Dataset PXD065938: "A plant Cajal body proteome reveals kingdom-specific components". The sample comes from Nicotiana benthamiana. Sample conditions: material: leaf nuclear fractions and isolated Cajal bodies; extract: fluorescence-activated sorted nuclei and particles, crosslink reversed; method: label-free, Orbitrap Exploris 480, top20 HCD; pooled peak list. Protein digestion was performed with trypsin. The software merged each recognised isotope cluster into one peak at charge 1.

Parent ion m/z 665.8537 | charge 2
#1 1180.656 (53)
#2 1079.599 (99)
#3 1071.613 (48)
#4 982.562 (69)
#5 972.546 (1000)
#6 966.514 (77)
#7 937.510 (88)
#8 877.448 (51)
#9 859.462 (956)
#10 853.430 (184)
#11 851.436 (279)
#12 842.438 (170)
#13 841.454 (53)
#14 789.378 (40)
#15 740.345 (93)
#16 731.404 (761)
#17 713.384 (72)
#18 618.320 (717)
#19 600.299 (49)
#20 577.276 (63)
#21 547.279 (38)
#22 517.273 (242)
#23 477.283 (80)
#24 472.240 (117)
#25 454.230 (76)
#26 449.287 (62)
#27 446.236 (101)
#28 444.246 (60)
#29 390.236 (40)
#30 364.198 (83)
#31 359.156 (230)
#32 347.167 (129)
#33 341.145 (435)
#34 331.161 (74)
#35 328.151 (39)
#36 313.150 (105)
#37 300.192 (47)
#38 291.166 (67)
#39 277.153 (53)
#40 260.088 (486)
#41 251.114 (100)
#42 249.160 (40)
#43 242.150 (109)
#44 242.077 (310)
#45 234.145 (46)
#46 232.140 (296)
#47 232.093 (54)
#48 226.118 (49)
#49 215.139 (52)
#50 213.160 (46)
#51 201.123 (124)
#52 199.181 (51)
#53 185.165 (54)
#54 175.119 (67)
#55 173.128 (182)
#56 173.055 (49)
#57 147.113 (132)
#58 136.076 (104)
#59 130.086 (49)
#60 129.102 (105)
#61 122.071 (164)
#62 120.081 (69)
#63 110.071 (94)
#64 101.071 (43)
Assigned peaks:
y(1)	175.119
y(2)	232.140
y(3)	347.167
y(4)	446.236
y(5)	517.273
y(6)	618.320
y(7)	731.404
y(8)	859.462
y(9)	972.546
y(10)	1071.613
b(2)	173.055
b(3)	260.088
b(4)	359.156
b(5)	472.240
b(6)	600.299
b(7)	713.384
y(8)-H2O	841.454
y(8)-NH3	842.438
b(3)-H2O	242.077
b(4)-H2O	341.145
b(5)-H2O	454.230
a(3)	232.093
a(4)	331.161
a(5)	444.246
int(VL-CO)	185.165
int(VL)	213.160
int(LT)	215.139
int(LQ)	242.150
int(SVL)	300.192
imm. Q	101.071
Likeliest peptide: DGSVLQLTAVDGR (almost certain)
Chemical formula: C55H95N17O21 | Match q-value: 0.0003 | Order not shown by the fragments: D1-G2